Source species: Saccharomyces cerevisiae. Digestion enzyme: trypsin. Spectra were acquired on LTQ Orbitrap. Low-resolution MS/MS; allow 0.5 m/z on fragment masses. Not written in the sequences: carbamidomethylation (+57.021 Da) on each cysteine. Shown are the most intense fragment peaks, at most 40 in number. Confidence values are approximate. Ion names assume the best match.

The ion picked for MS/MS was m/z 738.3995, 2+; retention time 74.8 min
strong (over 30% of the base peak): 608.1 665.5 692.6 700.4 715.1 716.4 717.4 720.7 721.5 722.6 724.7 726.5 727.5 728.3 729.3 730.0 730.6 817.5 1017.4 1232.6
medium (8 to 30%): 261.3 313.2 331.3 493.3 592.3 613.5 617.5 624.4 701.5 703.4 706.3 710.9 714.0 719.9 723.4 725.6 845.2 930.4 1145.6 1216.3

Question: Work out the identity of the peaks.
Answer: 331.3 is y3 +PSK, 613.5 is y6 +PGK, 700.4 is y7 +S, 617.5 is y11++, 1017.4 is b9, 1145.6 is b10 +K, 665.5 is b12++ +PS, 313.2 is y3-H2O, 729.3 is prec-H2O++, 701.5 is y7 iso1

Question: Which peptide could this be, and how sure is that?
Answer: ELLCFLSPGKPSK
P(correct): 0.98

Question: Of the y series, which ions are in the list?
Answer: y3, y6, y7 and y11.